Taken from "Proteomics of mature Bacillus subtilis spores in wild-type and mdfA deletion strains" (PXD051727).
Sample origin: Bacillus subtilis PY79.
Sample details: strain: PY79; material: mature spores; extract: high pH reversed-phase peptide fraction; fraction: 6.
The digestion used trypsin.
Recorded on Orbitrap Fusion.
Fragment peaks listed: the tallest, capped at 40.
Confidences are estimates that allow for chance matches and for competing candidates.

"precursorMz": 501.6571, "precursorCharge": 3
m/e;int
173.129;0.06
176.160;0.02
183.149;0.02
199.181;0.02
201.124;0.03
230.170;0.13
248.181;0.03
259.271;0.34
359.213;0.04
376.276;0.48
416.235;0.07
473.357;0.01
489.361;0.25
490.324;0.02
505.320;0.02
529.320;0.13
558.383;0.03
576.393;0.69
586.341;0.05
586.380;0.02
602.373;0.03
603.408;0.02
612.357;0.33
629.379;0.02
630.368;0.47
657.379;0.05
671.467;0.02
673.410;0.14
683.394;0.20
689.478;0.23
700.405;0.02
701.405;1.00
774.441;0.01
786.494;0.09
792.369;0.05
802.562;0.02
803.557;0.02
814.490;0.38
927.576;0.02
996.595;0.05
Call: [TMT6plex]-EGLTAIISIK[TMT6plex] (almost certain)
PTMs: a TMT 6/10/11-plex tag on the N-terminus and a TMT 6/10/11-plex tag on K10 | Calculated mass: 1501.9485 Da | Mass error: +0.6 ppm | Matched intensity: 87% | Backbone bonds with an ion: 9 of 9 | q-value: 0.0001 | Protein's organism: Bacillus subtilis | Observed mass: 1501.949 Da
Fragment matches:
m/z 173.129: int. IS-CO
m/z 201.124: int. IS
m/z 230.170: tag ion
m/z 359.213: b1
m/z 376.276: y1
m/z 416.235: b2
m/z 489.361: y2
m/z 529.320: b3
m/z 558.383: y3-H2O
m/z 576.393: y3
m/z 602.373: a4
m/z 612.357: b4-H2O
m/z 630.368: b4
m/z 671.467: y4-H2O
m/z 673.410: a5
m/z 683.394: b5-H2O
m/z 689.478: y4
m/z 701.405: b5
m/z 786.494: a6
m/z 802.562: y5
m/z 814.490: b6
m/z 927.576: b7
m/z 996.595: b8-H2O